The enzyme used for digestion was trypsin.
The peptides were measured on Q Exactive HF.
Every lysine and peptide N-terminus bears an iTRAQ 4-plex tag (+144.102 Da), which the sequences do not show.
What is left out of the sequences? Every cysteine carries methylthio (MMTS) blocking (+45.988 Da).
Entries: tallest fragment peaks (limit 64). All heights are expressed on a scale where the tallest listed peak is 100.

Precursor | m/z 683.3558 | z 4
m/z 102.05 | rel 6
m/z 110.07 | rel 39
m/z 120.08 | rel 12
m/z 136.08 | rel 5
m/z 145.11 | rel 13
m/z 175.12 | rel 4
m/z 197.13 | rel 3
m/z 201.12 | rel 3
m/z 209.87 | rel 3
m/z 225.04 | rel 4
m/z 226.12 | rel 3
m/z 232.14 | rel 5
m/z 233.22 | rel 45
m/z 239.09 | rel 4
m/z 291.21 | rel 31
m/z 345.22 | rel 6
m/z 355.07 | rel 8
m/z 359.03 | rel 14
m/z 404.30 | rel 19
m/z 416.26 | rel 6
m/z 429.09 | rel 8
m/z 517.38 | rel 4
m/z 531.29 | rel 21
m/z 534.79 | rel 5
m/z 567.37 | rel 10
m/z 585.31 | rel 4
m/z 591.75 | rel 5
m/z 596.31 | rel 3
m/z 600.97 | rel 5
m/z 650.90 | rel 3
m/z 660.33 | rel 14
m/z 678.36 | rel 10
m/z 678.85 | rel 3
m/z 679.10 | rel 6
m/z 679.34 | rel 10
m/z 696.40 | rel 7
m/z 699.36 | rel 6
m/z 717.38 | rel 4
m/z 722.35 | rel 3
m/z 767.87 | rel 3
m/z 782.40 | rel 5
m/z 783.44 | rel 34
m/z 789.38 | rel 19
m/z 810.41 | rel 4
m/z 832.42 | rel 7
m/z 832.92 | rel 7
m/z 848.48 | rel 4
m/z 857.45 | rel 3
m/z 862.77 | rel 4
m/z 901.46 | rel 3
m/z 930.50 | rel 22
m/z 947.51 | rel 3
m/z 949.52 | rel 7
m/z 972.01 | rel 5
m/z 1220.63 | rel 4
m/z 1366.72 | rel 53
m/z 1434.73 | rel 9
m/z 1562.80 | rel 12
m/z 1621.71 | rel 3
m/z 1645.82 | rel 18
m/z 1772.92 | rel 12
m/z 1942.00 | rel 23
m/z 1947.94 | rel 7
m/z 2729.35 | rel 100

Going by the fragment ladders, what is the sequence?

Precursor m/z 683.3558 at 4+ works out to 2729.394 Da neutral mass.

y ladder (C-terminus first), start = water + proton (19.018):
y1 291.21: +272.19 = K(+144.10)
y2 404.30: +113.09 = L/I
y3 567.37: +163.07 = Y
y4 696.40: +129.03 = E
y5 783.44: +87.04 = S
y6 930.50: +147.06 = F
Last y -> MH+ (whole peptide): 1799.90 = a stretch of undetermined residues

The b ions, taken from the N-terminus, build up from a proton (1.007):
b1 232.14: +231.13 = S with the terminal +144.10
b2 345.22: +113.08 = L/I
b3 416.26: +71.04 = A
b4 531.29: +115.03 = D
b5 660.33: +129.04 = E
b6 789.38: +129.05 = E
b 1434.73: +645.35 = a stretch of undetermined residues
b 1562.80: +128.07 = Q

From b 1562.80, y 930.50 and the neutral mass: 238.11 = a gap, perhaps H + T

What the steps support is SLADEE[gap 645.35]Q[gap 238.11]FSEYLK; they leave the rest open. Any L could be I.

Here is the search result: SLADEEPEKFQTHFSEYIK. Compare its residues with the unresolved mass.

645.35 Da is PEK(+144.10)F, whose residues add up to 645.361.
238.11 Da is TH, whose residues add up to 238.107.
Total: 2729.391 Da calculated, 2729.394 Da from the precursor.

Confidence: 0.99
Fragment ions:
110.07	H immonium
783.44	y5
291.21	y1
1942.00	y13
930.50	y6
531.29	b4
404.30	y2
789.38	b6
1645.82	b12-18
660.33	b5
145.11	intact tag
1562.80	b11
120.08	F immonium
679.34	precursor-17^4 13C
567.37	y3
1434.73	b10
696.40	y4
1947.94	b14
832.42	b12^2
416.26	b3
679.10	precursor-17^4
102.05	E immonium
345.22	b2
136.08	Y immonium
232.14	b1
600.97	b13^3
678.85	precursor-18^4